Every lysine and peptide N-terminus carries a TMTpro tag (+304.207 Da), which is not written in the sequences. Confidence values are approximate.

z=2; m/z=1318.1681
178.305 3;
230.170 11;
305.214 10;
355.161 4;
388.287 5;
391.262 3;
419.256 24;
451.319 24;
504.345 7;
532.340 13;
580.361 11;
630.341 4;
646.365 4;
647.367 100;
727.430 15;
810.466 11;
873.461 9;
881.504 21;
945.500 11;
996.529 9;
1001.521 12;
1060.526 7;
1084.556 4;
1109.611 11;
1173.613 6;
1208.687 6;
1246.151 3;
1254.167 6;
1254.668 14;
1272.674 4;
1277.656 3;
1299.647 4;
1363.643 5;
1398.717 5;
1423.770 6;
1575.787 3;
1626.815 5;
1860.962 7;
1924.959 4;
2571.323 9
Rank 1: NLDPEQM[Oxidation]SQVLDAM[Oxidation]FEK
Posterior probability: 0.99
Modified residues: oxidation on M7 and oxidation on M14
Theoretical neutral mass: 2634.3166 Da
Cleavages seen: 12 of 16
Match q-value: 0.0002
Source protein: cAMP-dependent protein kinase type II-beta regulatory subunit (Prkar2b, P31324)
Location: 155-171
Taxon: Mus musculus
Order taken from the database: P4-E5, M7-Q9, A13-M14
Peak labels: whole tag = 305.214 | PEQ internal = 355.161 | a1+ = 391.262 | b1+ = 419.256 | y1+ = 451.319 | a2+ = 504.345 | b2+ = 532.340 | y2+ = 580.361 | b3-NH3+ = 630.341 | b3+ = 647.367 | y3+ = 727.430 | y4-CH4SO+ = 810.466 | b5+ = 873.461 | y5-CH4SO+ = 881.504 | y5+ = 945.500 | y6-CH4SO+ = 996.529 | b6+ = 1001.521 | y6+ = 1060.526 | b7-CH4SO+ = 1084.556 | y7-CH4SO+ = 1109.611 | y7+ = 1173.613 | y8-CH4SO+ = 1208.687 | y8-H2O+ = 1254.668 | y8+ = 1272.674 | b9-CH4SO+ = 1299.647 | b9+ = 1363.643 | b10-CH4SO+ = 1398.717 | y10-CH4SO+ = 1423.770 | b11+ = 1575.787 | b12-CH4SO+ = 1626.815 | y14-CH4SO+ = 1924.959

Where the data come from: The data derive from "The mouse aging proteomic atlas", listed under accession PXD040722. Biological source: Mus musculus. Recorded for this sample: strain: C57BL/6J; genotype: wild type; mixed in run: ages 6, 15, 24 and 30 months. The proteins underwent trypsin digestion. Acquisition instrument: Orbitrap Fusion Lumos.